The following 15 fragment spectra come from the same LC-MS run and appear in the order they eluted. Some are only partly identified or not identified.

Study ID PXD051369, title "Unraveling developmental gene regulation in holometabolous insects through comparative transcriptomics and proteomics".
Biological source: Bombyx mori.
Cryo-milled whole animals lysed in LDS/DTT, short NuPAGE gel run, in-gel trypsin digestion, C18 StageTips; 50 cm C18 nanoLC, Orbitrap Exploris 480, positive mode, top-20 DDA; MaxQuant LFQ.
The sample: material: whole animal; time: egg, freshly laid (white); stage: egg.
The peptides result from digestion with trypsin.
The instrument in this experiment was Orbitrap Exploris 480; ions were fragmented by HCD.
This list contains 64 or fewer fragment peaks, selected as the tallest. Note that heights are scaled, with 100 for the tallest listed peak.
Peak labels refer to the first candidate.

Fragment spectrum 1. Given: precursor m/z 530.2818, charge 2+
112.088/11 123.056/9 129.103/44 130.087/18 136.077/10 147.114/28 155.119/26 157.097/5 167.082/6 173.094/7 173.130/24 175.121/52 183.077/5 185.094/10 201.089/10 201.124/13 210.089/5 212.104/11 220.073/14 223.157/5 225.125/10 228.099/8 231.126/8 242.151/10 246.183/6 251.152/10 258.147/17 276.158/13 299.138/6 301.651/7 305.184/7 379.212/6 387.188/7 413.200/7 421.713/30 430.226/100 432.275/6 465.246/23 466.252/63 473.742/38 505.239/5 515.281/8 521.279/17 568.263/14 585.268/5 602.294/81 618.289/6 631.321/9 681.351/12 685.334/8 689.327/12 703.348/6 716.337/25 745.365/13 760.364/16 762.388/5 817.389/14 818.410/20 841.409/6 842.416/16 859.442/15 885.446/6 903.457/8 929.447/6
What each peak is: 147.11 (y1+ +K), 276.16 (y2+ +E), 568.26 (y4+ +YE), 681.35 (y5+ +L), 818.41 (y6+ +H), 242.15 (b2+ +(+26)-SK), 379.21 (b3+ +H), 129.10 (y1-H2O+), 130.09 (y1-NH3+), 258.15 (y2-H2O+), 387.19 (y3-H2O+), 465.25 (y7-NH3++), 225.13 (b2-NH3+), 521.28 (precursor-H2O++), 136.08 (Imm-Y)
Peptide: (+26)-SKHLYEEK
Confidence in the match: fairly high, 85%
Mass error: +8.9 ppm | Stretches of unproven order: S1-K2, Y5-E6

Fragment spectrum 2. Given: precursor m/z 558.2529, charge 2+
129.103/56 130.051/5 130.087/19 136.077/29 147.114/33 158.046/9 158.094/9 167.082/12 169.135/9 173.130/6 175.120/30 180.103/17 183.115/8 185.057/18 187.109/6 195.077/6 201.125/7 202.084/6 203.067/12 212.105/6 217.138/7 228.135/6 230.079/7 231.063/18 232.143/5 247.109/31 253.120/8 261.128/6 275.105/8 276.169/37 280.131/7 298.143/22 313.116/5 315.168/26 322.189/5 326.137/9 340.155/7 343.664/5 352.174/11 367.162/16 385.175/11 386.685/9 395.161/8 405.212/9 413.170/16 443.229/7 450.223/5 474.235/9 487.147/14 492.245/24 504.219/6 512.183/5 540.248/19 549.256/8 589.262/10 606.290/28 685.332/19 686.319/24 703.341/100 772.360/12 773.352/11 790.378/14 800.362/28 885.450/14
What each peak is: 175.12 (y1+ +R), 276.17 (y2+ +T), 405.21 (y3+ +E), 492.25 (y4+ +S), 606.29 (y5+ +N), 703.34 (y6+ +P), 352.17 (y6++), 790.38 (y7+ +S), 326.14 (b3+ +N(-nh3)DL), 413.17 (b4+ +S), 158.09 (y1-NH3+), 474.24 (y4-H2O+), 589.26 (y5-NH3+), 685.33 (y6-H2O+), 686.32 (y6-NH3+), 343.66 (y6-NH3++), 772.36 (y7-H2O+), 773.35 (y7-NH3+), 386.69 (y7-H2O++), 885.45 (y8-H2O+), 443.23 (y8-H2O++), 395.16 (b4-H2O+), 185.06 (a2+), 298.14 (a3+), 385.18 (a4+), 549.26 (precursor-H2O++), 173.13 (internal LS-CO), 183.12 (internal LS-H2O), 201.13 (internal LS), 202.08 (internal NS), 212.11 (internal PN)
Peptide: N(-nh3)DLSPNSETR
Confidence in the match: low, 60%

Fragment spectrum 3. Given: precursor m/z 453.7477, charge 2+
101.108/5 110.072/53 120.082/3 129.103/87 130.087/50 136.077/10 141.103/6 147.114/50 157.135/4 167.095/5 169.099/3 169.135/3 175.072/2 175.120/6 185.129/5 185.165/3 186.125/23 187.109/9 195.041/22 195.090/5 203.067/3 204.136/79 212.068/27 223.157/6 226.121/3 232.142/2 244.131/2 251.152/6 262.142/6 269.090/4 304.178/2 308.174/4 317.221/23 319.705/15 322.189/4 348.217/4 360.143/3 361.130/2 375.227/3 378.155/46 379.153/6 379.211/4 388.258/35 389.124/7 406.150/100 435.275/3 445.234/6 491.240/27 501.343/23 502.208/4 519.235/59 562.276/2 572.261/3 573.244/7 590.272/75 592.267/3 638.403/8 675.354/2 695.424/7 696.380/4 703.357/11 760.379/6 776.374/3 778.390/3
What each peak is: 147.11 (y1+ +K), 204.14 (y2+ +G), 317.22 (y3+ +L), 388.26 (y4+ +A), 501.34 (y5+ +I), 638.40 (y6+ +H), 319.71 (y6++), 695.42 (y7+ +G), 348.22 (y7++), 212.07 (b2+ +NN(-nh3)), 269.09 (b3+ +G), 406.15 (b4+ +H), 519.24 (b5+ +I), 590.27 (b6+ +A), 703.36 (b7+ +L), 760.38 (b8+ +G), 129.10 (y1-H2O+), 130.09 (y1-NH3+), 186.13 (y2-H2O+), 187.11 (y2-NH3+), 195.04 (b2-NH3+), 389.12 (b4-NH3+), 502.21 (b5-NH3+), 572.26 (b6-H2O+), 573.24 (b6-NH3+), 378.16 (a4+), 491.24 (a5+), 562.28 (a6+), 445.23 (precursor-NH3++), 157.14 (internal IA-CO), 167.10 (internal GH-CO), 185.13 (internal IA), 195.09 (internal GH), 223.16 (internal HI-CO), 251.15 (internal HI), 308.17 (internal GHI), 322.19 (internal HIA), 379.21 (internal GHIA), 435.28 (internal HIAL), 101.11 (Imm-K), 110.07 (Imm-H)
Peptide: NN(-nh3)GHIALGK
Confidence in the match: very low, 35%
Lower-ranked matches: N(-nh3)NGHIALGK (very low, 35%)

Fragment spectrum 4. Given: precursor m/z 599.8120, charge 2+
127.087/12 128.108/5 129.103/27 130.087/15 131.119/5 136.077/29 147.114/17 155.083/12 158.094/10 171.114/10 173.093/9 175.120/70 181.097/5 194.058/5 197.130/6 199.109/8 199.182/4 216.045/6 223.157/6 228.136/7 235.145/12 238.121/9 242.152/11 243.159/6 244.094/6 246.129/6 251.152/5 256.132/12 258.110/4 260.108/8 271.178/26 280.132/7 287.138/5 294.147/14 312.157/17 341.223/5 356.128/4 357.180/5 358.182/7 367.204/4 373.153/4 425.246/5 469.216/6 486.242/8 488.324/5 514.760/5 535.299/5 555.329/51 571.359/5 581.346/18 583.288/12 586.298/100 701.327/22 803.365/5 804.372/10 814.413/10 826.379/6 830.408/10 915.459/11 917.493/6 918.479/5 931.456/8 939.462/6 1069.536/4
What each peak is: 175.12 (y1+ +R), 586.30 (y5+), 701.33 (y6+ +D), 814.41 (y7+ +L), 915.46 (y8+ +T), 514.76 (y9++ +P(ox)), 171.11 (b2+ +LG), 158.09 (y1-NH3+), 287.14 (y2-NH3+), 367.20 (b4-H2O+)
Peptide: LGP(ox)TLDPANER
Confidence in the match: medium, 70%

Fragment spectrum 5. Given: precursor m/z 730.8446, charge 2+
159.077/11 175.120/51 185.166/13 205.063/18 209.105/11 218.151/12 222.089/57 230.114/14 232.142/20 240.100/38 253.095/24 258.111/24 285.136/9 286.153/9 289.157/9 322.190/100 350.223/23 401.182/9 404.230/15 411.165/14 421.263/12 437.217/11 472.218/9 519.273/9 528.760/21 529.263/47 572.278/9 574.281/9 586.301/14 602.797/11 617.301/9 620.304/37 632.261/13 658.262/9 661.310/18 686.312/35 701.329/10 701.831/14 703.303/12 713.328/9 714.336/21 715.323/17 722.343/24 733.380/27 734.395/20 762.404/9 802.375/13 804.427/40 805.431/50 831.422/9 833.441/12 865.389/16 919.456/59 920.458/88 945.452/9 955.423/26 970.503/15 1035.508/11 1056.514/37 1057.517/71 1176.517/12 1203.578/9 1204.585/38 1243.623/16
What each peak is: 175.12 (y1+ +R), 404.23 (y3+ +TQ), 620.30 (y5+ +SE), 804.43 (y7+ +AI), 919.46 (y8+ +D), 1056.51 (y9+ +H), 528.76 (y9++), 1203.58 (y10+ +F), 258.11 (b2+ +(ac)-NT), 286.15 (y2-NH3+), 240.10 (b2-H2O+), 230.11 (a2+), 437.22 (internal HDAI)
Peptide: (ac)-NTFHDAISETQR
Confidence in the match: fairly high, 85%
Mass error: +3.7 ppm | Protein match: Egg-specific protein (693022, Q17219) | Stretches of unproven order: N1-T2, A6-I7, S8-E9, T10-Q11

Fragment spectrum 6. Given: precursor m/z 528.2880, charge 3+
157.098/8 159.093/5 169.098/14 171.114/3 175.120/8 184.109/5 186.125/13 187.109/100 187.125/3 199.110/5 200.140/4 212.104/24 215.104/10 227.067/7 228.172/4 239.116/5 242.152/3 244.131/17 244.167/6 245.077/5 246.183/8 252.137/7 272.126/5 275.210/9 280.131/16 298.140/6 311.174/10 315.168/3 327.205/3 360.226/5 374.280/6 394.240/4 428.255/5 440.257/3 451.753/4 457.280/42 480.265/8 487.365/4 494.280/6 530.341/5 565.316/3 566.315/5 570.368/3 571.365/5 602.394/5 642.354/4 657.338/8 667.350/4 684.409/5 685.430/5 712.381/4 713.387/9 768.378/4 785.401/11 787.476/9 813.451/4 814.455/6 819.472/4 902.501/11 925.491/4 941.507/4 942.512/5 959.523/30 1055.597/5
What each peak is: 246.18 (y2+ +VK), 360.23 (y3+ +N), 457.28 (y4+ +P), 570.37 (y5+ +L), 684.41 (y6+ +N), 813.45 (y7+ +E), 941.51 (y8+ +Q), 215.10 (b2+ +DV), 642.35 (b5+ +EK(cam)L), 228.17 (y2-H2O+), 440.26 (y4-NH3+), 187.11 (a2+), 311.17 (internal PNV), 428.26 (internal EK(cam)L), 942.51 (y8+ isotope)
Peptide: DVEK(cam)LQENLPNVK
Confidence in the match: very low, 35%
Lower-ranked matches: (cam)-DVEKLQENLPNVK (very low, 35%)

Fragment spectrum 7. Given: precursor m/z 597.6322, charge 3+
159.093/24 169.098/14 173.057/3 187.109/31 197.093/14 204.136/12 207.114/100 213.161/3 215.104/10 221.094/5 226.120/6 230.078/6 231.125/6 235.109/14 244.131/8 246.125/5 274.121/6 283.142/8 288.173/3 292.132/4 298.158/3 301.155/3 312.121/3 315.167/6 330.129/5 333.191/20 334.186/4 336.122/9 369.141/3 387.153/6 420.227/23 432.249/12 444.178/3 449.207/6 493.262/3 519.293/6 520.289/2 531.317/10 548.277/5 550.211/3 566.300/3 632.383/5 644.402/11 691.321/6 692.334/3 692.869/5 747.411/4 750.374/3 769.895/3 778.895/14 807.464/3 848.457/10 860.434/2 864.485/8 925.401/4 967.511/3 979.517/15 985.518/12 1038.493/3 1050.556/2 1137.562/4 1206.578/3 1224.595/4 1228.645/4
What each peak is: 333.19 (y2+ +WK), 420.23 (y3+ +S), 519.29 (y4+ +V), 632.38 (y5+ +L), 747.41 (y6+ +D), 848.46 (y7+ +T), 985.52 (y8+ +H), 493.26 (y8++), 1228.65 (y10+ +DK), 692.87 (y12++ +GV), 778.90 (y14++ +GD), 860.43 (y15++ +Y), 235.11 (b2+ +AY), 292.13 (b3+ +G), 967.51 (y8-H2O+), 769.90 (y14-H2O++), 274.12 (b3-H2O+), 207.11 (a2+), 169.10 (internal VS-H2O), 173.06 (internal GD), 187.11 (internal VS), 213.16 (internal LV), 215.10 (internal VD), 221.09 (internal YG), 230.08 (internal GDG), 244.13 (internal DK), 336.12 (internal YGD), 387.15 (internal DGVD), 159.09 (Imm-W)
Peptide: AYGDGVDKHTDLVSWK
Confidence in the match: high, 99%
Mass error: +6.3 ppm | Protein match: Low molecular mass lipoprotein PBMHP-12 (P09335) | Termini: one end was not made by the enzyme | Stretches of unproven order: G5-V6, D7-K8, W15-K16

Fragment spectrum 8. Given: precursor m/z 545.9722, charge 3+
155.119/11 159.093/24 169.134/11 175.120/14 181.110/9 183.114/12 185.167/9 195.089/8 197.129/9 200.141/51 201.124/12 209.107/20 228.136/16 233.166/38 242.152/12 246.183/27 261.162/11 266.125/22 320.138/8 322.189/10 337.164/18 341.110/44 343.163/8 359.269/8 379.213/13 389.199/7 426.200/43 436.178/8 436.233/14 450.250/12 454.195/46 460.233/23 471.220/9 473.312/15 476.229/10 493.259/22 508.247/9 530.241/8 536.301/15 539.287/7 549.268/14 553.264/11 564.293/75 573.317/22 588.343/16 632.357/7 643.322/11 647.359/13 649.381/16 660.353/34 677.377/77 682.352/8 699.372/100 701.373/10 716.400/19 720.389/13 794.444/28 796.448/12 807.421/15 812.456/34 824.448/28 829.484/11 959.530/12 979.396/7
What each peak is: 246.18 (y2+ +VK), 359.27 (y3+ +L), 473.31 (y4+ +N), 588.34 (y5+ +D), 699.37 (y6+ +Q(-nh3)), 812.46 (y7+ +L), 959.53 (y8+ +F), 228.14 (b2+ +NI), 436.23 (b4+ +AH), 493.26 (b5+ +G), 564.29 (b6+ +A), 677.38 (b7+ +L), 824.45 (b8+ +F), 682.35 (y6-NH3+), 794.44 (y7-H2O+), 476.23 (b5-NH3+), 660.35 (b7-NH3+), 807.42 (b8-NH3+), 200.14 (a2+), 536.30 (a6+), 649.38 (a7+), 796.45 (a8+), 181.11 (internal AH-CO), 195.09 (internal HG), 209.11 (internal AH), 233.17 (internal LF-CO), 242.15 (internal GAL), 261.16 (internal LF), 266.13 (internal AHG), 322.19 (internal IAH), 337.16 (internal AHGA), 341.11 (internal Q(-nh3)DN), 343.16 (internal DNL), 379.21 (internal IAHG), 454.20 (internal LQ(-nh3)DN)
Peptide: NIAHGALFLQ(-nh3)DNLVK
Confidence in the match: medium, 70%

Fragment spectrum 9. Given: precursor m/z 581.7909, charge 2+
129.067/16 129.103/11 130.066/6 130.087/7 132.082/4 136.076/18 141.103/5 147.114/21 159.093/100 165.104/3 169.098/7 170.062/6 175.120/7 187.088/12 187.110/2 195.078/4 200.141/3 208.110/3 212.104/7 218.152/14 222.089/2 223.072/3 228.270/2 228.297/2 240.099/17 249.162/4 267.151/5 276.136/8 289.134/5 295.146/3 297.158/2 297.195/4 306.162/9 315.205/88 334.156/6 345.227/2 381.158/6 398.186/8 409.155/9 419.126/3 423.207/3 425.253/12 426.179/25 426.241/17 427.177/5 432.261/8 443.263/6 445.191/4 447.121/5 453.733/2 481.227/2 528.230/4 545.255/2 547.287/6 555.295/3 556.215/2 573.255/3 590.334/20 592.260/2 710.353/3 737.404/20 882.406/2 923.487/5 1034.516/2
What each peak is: 147.11 (y1+ +K), 218.15 (y2+ +A), 315.21 (y3+ +P), 443.26 (y4+ +Q), 590.33 (y5+ +F), 737.40 (y6+ +F), 923.49 (y7+ +W), 240.10 (b2+ +(pyro)-EQ), 426.18 (b3+ +W), 573.26 (b4+ +F), 129.10 (y1-H2O+), 130.09 (y1-NH3+), 200.14 (y2-H2O+), 297.20 (y3-H2O+), 425.25 (y4-H2O+), 426.24 (y4-NH3+), 453.73 (y7-NH3++), 1034.52 (y8-NH3+), 222.09 (b2-H2O+), 223.07 (b2-NH3+), 409.16 (b3-NH3+), 212.10 (a2+), 398.19 (a3+), 545.26 (a4+), 141.10 (internal PA-CO), 169.10 (internal PA), 267.15 (internal FF-CO), 276.14 (internal FQ), 295.15 (internal FF), 297.16 (internal QPA), 306.16 (internal WF-CO), 334.16 (internal WF), 423.21 (internal FFQ), 481.23 (internal WFF), 159.09 (Imm-W)
Peptide: (pyro)-EQWFFQPAK
Confidence in the match: medium, 75%

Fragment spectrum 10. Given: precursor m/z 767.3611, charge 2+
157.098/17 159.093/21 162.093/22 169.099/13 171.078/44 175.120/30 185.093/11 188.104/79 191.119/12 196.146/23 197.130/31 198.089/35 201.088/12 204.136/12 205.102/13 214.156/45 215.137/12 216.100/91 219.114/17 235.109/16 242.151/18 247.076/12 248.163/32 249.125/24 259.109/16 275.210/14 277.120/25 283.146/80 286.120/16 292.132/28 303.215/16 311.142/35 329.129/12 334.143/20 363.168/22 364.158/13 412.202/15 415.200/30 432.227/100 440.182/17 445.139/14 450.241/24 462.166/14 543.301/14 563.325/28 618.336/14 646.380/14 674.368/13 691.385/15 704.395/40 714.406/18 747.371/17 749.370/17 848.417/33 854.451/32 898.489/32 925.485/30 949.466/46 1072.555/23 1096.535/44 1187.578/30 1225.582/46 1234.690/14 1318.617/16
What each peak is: 248.16 (y2+ +TK), 450.24 (y3+ +W(ox)), 563.33 (y4+ +L), 691.39 (y5+ +Q), 854.45 (y6+ +Y), 925.49 (y7+ +A), 1072.56 (y8+ +F), 1187.58 (y9+ +D), 1318.62 (y10+ +M), 216.10 (b2+ +NT), 462.17 (b4+ +MD), 432.23 (y3-H2O+), 674.37 (y5-NH3+), 198.09 (b2-H2O+), 329.13 (b3-H2O+), 445.14 (b4-NH3+), 188.10 (a2+), 334.14 (internal DFA), 363.17 (internal AYQ), 159.09 (Imm-W)
Peptide: NTMDFAYQLW(ox)TK
Confidence in the match: fairly high, 90%
Mass error: +7.0 ppm | Stretches of unproven order: N1-T2, T11-K12

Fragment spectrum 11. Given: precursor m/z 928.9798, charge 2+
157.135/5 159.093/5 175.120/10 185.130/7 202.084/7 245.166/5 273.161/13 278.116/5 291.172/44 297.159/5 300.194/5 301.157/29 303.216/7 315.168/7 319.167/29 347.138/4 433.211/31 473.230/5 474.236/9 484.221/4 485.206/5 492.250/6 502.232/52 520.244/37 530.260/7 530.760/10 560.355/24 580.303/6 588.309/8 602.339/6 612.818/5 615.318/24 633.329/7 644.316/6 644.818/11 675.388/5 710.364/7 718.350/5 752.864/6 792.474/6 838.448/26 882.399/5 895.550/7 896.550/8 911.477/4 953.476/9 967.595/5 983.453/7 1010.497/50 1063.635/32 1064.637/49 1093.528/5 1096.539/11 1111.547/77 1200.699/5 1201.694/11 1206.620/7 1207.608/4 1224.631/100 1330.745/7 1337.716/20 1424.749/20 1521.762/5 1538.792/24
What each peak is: 303.22 (y2+ +RK), 560.36 (y5+ +SAV), 675.39 (y6+ +D), 838.45 (y7+ +Y), 953.48 (y8+ +D), 1010.50 (y9+ +G), 1111.55 (y10+ +T), 1224.63 (y11+ +L), 612.82 (y11++), 1337.72 (y12+ +I), 1424.75 (y13+ +S), 1538.79 (y14+ +N), 319.17 (b2+ +(ac)-LY), 433.21 (b3+ +N), 520.24 (b4+ +S), 633.33 (b5+ +I), 1093.53 (y10-H2O+), 1206.62 (y11-H2O+), 1207.61 (y11-NH3+), 1521.76 (y14-NH3+), 301.16 (b2-H2O+), 502.23 (b4-H2O+), 615.32 (b5-H2O+), 291.17 (a2+), 492.25 (a4+), 202.08 (internal NS), 278.12 (internal YN), 297.16 (internal NSI-H2O), 315.17 (internal NSI)
Peptide: (ac)-LYNSILTGDYDSAVRK
Confidence in the match: fairly high, 90%
Mass error: +7.2 ppm | Stretches of unproven order: L1-Y2, S12-V14, R15-K16

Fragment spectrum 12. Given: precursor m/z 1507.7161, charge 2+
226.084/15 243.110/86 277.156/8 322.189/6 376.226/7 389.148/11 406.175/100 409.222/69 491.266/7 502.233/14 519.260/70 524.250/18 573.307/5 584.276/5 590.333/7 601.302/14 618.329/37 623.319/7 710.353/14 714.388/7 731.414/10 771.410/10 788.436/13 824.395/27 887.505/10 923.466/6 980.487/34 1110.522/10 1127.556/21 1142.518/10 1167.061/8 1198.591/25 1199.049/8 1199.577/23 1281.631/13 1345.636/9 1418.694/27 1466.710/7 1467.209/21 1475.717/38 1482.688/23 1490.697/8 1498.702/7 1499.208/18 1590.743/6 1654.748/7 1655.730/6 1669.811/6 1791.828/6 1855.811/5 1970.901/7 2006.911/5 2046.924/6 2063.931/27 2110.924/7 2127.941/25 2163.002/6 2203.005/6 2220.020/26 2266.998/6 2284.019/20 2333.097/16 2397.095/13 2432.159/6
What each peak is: 322.19 (y2+ +FR), 409.22 (y3+ +S), 524.25 (y4+ +D), 623.32 (y5+ +V), 710.35 (y6+ +S), 824.40 (y7+ +N), 923.47 (y8+ +V), 980.49 (y9+ +G), 1127.56 (y10+ +F), 1198.59 (y11+ +A), 1345.64 (y12+ +M(ox)), 1482.69 (y13+ +H), 1654.75 (y15+ +GD), 1855.81 (y17+ +SN), 2127.94 (y20+ +GTN), 2284.02 (y22+ +GV), 1142.52 (y22++), 2397.10 (y23+ +L), 1199.05 (y23++), 243.11 (b2+ +NQ), 406.18 (b3+ +Y), 519.26 (b4+ +L), 618.33 (b5+ +V), 731.41 (b6+ +L), 788.44 (b7+ +G), 887.51 (b8+ +V), 1669.81 (b16+), 1110.52 (y10-NH3+), 1281.63 (y12-CH4SO+), 1418.69 (y13-CH4SO+), 1590.74 (y15-CH4SO+), 2006.91 (y19-CH4SO+), 2063.93 (y20-CH4SO+), 2163.00 (y21-CH4SO+), 2220.02 (y22-CH4SO+), 2267.00 (y22-NH3+), 2333.10 (y23-CH4SO+), 1167.06 (y23-CH4SO++), 226.08 (b2-NH3+), 389.15 (b3-NH3+), 502.23 (b4-NH3+), 601.30 (b5-NH3+), 714.39 (b6-NH3+), 771.41 (b7-NH3+), 491.27 (a4+), 590.33 (a5+), 1475.72 (precursor-CH4SO++), 1498.70 (precursor-H2O++), 1499.21 (precursor-NH3++), 277.16 (internal YL), 376.23 (internal YLV)
Peptide: NQYLVLGVGTNSNGDHM(ox)AFGVNSVDSFR
Confidence in the match: medium, 75%

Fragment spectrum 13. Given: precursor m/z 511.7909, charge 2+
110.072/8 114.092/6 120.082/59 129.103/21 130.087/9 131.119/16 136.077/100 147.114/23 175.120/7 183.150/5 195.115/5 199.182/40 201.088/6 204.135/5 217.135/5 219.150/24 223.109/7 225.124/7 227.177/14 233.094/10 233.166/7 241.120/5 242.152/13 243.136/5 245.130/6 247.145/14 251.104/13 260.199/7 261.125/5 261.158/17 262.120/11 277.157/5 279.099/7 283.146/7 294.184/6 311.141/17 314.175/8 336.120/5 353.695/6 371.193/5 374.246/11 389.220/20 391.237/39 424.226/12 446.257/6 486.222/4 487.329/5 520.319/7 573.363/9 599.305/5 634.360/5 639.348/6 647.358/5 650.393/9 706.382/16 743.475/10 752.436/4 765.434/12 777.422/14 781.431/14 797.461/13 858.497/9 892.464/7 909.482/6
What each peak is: none
Peptide: no reliable match

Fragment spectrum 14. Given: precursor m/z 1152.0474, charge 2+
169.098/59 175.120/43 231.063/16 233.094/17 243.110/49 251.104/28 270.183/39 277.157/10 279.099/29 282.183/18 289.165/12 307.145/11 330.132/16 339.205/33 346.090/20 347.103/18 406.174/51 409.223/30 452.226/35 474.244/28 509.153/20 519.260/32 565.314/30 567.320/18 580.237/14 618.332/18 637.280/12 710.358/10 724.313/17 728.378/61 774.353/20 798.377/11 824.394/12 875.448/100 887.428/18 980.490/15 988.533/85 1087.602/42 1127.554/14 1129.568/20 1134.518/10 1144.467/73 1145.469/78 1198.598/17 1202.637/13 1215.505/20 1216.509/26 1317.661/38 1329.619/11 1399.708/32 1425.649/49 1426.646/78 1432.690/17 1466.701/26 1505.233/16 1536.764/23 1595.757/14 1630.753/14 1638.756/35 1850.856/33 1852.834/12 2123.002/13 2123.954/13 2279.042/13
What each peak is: 307.15 (y2+ +C(cam)K), 637.28 (y5+ +GC(cam)I), 724.31 (y6+ +S), 1144.47 (y9+ +PC(cam)Y), 1215.51 (y10+ +A), 1425.65 (y12+ +PL), 270.18 (b3+ +GVI), 1145.47 (y9+ isotope), 1216.51 (y10+ isotope), 1426.65 (y12+ isotope)
Peptide: GVIIC(cam)EGFPLAPC(cam)YSGC(cam)IC(cam)K selected as M+2
Confidence in the match: fairly high, 90%
Stretches of unproven order: G1-I3, I4-F8, P9-L10, P12-Y14, G16-I18, C19-K20

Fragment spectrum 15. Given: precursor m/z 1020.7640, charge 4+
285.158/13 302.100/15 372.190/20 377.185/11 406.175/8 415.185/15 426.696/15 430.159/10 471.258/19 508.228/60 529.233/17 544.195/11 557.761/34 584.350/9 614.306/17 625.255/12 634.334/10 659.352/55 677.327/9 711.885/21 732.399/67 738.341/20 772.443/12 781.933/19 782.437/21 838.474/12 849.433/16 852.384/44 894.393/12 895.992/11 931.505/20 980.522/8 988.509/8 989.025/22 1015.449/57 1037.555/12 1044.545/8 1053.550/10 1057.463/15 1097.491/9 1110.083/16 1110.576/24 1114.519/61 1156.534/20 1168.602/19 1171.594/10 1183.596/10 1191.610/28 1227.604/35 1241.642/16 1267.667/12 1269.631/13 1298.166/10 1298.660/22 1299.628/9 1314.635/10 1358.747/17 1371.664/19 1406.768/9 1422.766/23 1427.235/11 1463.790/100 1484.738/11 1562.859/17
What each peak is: none
Peptide: none found